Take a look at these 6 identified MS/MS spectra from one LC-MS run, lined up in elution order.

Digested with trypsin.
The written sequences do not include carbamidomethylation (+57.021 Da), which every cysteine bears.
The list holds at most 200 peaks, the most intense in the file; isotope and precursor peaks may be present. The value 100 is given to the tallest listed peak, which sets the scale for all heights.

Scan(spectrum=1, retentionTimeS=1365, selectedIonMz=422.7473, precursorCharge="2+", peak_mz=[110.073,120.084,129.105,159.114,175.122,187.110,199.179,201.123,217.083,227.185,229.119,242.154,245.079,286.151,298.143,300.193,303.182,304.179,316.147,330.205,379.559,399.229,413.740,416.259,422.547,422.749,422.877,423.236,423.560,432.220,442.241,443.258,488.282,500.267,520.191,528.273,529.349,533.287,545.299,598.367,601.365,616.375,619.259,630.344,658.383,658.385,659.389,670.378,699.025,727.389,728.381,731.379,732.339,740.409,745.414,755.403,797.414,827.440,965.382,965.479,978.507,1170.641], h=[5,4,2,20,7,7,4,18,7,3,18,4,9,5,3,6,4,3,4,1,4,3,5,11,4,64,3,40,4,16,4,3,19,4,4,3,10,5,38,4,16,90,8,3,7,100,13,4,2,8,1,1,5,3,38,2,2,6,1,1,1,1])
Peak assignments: 303.182 is y2, 416.259 is y3, 529.349 is y4, 616.375 is y5, 745.414 is y6, 229.119 is b2, 316.147 is b3, 670.378 is b6, 286.151 is y2-NH3, 399.229 is y3-NH3, 598.367 is y5-H2O, 728.381 is y6-NH3, 298.143 is b3-H2O, 201.123 is a2, 413.740 is p-H2O++, 422.749 is p++
Possible peptides:
  VESLIQR (99%)
Modifications: none

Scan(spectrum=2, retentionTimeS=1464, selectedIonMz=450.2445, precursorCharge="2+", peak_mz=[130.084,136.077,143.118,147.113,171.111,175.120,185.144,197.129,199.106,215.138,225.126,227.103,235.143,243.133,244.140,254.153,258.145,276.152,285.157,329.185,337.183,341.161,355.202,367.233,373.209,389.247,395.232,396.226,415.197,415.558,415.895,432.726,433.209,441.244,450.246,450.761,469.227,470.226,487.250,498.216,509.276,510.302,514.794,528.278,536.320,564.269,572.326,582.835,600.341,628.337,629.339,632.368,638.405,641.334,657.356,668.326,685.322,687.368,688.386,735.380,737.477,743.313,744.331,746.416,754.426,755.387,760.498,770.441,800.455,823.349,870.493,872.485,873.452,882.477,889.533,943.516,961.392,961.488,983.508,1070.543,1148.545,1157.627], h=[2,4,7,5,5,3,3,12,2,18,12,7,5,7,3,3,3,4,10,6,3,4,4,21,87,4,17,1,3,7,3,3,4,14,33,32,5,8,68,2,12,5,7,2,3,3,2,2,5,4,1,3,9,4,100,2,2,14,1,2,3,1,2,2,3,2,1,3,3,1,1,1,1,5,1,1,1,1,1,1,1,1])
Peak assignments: 147.113 is y1, 276.152 is y2, 373.209 is y3, 487.250 is y4, 600.341 is y5, 657.356 is y6, 329.185 is y6++, 770.441 is y7, 243.133 is b2, 130.084 is y1-NH3, 258.145 is y2-H2O, 355.202 is y3-H2O, 470.226 is y4-NH3, 225.126 is b2-H2O, 395.232 is b4-H2O, 509.276 is b5-H2O, 735.380 is b7-H2O, 215.138 is a2, 441.244 is p-H2O++, 450.246 is p++, 143.118 is int. LG-CO, 171.111 is int. LG, 199.106 is int. PE-CO, 227.103 is int. PE, 285.157 is int. GLN
Possible peptides:
  ELGLNPEK (99%)
Modifications: none

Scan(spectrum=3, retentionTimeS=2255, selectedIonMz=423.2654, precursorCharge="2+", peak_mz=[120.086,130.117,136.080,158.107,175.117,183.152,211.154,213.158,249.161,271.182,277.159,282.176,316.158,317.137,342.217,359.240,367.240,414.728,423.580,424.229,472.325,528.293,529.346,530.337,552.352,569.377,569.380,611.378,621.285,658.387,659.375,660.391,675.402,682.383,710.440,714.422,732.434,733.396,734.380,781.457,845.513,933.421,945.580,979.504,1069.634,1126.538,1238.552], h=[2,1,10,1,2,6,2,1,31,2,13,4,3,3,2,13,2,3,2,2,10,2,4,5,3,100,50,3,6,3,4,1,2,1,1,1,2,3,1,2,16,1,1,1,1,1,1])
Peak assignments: 175.117 is y1, 359.240 is y3, 472.325 is y4, 569.377 is y5, 732.434 is y6, 277.159 is b2, 271.182 is y2-NH3, 342.217 is y3-NH3, 552.352 is y5-NH3, 249.161 is a2
Possible peptides:
  LYPIAIR (95%)
Modifications: none

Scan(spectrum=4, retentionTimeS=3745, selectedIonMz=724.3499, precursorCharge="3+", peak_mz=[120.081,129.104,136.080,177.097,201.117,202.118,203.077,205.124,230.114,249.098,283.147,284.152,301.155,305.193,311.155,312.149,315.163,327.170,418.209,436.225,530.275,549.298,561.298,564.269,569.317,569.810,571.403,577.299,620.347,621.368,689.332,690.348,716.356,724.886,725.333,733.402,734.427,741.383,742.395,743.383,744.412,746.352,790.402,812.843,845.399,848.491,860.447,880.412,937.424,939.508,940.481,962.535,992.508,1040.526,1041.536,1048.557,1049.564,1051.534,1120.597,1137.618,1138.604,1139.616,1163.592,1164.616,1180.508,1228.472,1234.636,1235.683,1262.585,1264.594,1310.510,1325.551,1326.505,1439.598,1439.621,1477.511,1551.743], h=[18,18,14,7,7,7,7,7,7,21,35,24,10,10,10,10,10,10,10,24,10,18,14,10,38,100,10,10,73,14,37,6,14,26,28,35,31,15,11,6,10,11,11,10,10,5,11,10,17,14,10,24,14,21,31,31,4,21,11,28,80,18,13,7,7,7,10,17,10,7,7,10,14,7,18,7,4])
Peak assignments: 436.225 is y4, 549.298 is y5, 620.347 is y6, 1048.557 is y10, 1163.592 is y11, 1234.636 is y12, 315.163 is b3, 689.332 is b6, 937.424 is b8, 1325.551 is b12, 129.104 is y1-H2O, 418.209 is y4-H2O, 1049.564 is y10 isotope
Possible peptides:
  KADCTITM(+15.99)ADSDLLALMTGK (90%)
Modifications: oxidation on M8

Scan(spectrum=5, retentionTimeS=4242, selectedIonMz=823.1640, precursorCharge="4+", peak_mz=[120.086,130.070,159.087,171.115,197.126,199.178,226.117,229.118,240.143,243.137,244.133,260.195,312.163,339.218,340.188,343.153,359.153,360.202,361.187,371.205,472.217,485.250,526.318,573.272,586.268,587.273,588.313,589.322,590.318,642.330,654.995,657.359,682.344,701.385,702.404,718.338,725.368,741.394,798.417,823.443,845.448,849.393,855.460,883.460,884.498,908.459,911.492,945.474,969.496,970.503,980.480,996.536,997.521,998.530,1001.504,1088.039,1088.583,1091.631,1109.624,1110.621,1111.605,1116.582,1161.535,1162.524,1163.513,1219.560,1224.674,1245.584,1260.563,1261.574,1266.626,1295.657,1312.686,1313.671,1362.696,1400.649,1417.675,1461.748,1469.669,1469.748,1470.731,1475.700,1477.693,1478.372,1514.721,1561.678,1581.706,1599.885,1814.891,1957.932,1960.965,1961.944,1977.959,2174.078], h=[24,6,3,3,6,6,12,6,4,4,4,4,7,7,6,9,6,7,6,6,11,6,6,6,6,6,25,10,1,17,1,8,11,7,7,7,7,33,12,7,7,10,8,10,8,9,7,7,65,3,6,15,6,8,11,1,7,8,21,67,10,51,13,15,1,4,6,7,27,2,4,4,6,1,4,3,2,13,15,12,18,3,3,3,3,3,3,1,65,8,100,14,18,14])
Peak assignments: 260.195 is y2, 845.448 is y7, 1469.748 is y12, 1814.891 is y15, 1977.959 is y16, 2174.078 is y18, 725.368 is y18+++, 883.460 is y22+++, 472.217 is b4, 642.330 is b6, 741.394 is b7, 371.205 is b7++, 969.496 is b9, 485.250 is b9++, 1116.582 is b10, 1312.686 is b12, 1960.965 is y16-NH3, 980.480 is y16-H2O++, 1266.626 is y21-NH3++, 1295.657 is b12-NH3, 171.115 is int. GI, 229.118 is int. LD, 970.503 is b9 isotope
Possible peptides:
  RAEDGIVLDFPVYPTFPQDFHEVEDLIK (90%)
Modifications: none

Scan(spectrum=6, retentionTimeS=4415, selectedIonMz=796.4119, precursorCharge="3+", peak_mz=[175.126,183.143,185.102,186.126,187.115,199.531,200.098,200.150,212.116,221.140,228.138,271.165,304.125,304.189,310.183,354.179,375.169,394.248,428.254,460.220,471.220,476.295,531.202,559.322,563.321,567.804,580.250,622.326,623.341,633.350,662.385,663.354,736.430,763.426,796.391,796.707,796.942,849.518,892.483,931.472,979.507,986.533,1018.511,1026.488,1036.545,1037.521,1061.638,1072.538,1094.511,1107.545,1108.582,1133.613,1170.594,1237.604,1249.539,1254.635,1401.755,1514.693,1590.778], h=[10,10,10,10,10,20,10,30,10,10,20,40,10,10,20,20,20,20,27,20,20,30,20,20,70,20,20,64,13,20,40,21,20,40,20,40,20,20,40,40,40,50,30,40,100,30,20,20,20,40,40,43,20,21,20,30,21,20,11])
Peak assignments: 563.321 is y5, 662.385 is y6, 763.426 is y7, 892.483 is y8, 979.507 is y9, 1036.545 is y10, 1107.545 is y11, 1254.635 is y12, 228.138 is b2, 986.533 is b9, 1133.613 is b10, 186.126 is y3-H2O++, 1018.511 is y10-H2O, 1237.604 is y12-NH3, 310.183 is b3-NH3, 428.254 is int. SLNL
Possible peptides:
  NLVMTSLNLFFAGSETVSSTLR (90%)
Modifications: none